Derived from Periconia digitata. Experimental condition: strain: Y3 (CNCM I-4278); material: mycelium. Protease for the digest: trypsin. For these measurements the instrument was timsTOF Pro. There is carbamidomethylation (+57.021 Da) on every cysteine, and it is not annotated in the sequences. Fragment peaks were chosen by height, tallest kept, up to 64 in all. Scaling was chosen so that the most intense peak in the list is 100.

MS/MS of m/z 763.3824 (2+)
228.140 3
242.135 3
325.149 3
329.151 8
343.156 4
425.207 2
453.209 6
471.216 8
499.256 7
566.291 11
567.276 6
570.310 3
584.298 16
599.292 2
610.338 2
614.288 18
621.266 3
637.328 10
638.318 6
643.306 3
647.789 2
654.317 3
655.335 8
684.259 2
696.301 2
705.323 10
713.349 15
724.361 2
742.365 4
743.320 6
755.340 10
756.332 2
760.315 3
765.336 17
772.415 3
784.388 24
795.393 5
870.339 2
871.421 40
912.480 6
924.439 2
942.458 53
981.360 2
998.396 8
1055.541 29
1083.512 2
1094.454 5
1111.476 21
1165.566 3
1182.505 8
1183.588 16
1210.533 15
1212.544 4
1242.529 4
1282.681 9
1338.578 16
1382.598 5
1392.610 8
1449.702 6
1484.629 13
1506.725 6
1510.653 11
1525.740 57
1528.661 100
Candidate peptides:
#1 ENVQLASAVDGIN[-17.0265]GR, probability 0.70
Neutral mass: 1524.750 Da
Peak identities: 1525.740 is precursor | 942.458 is y10 | 871.421 is y9 | 1055.541 is y11 | 784.388 is y8 | 614.288 is y6 | 1183.588 is y12 | 584.298 is b5 | 713.349 is y7 | 566.291 is b5-H2O | 637.328 is b6-H2O | 1282.681 is y13 | 655.335 is b6 | 471.216 is b4 | 329.151 is y3 | 499.256 is y5 | 912.480 is b9 | 638.318 is b6-NH3 | 453.209 is b4-H2O | 567.276 is b5-NH3 | 795.393 is b8-H2O | 742.365 is b7 | 343.156 is b3 | 1165.566 is y12-H2O | 325.149 is b3-H2O | 924.439 is y10-H2O | 425.207 is y4-NH3 | 724.361 is b7-H2O